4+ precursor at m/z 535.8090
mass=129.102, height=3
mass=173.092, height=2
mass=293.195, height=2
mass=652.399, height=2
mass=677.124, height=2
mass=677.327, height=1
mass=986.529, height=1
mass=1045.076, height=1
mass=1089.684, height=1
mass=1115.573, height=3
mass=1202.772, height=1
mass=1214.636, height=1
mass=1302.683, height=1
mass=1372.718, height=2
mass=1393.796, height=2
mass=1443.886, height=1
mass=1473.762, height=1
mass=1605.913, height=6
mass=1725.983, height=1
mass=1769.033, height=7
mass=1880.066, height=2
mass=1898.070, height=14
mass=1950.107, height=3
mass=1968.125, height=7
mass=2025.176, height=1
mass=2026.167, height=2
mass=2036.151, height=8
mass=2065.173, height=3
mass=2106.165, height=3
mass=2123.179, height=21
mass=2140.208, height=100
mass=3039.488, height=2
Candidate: NKEHVIEALRRAKFKFPG (fairly confident)
PTMs: none; Chemical formula: C98H158N30O24; Calculated monoisotopic mass: 2139.2065 Da; Intensity explained: 68%; Backbone bonds with an ion: 5 of 17
Peak identities: 2140.208 p; 1898.070 y16; 1968.125 b16; 1769.033 y15; 1950.107 b16-18; 2065.173 b17; 2026.167 y17; 173.092 y2; 1880.066 y16-18

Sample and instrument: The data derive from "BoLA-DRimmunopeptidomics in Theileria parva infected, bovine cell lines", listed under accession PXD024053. Species sampled: Bos taurus. Immunopeptidomics of Theileria parva-infected bovine lymphocyte cell lines with defined BoLA genotypes, to identify parasite peptides presented by BoLA-I and BoLA-DR as candidate T-cell antigens. These runs hold BoLA-DR (ILA-21) eluted peptides from individual cell lines, split into pooled odd and even HPLC fractions. No enzymatic digestion preceded the measurement of these peptides.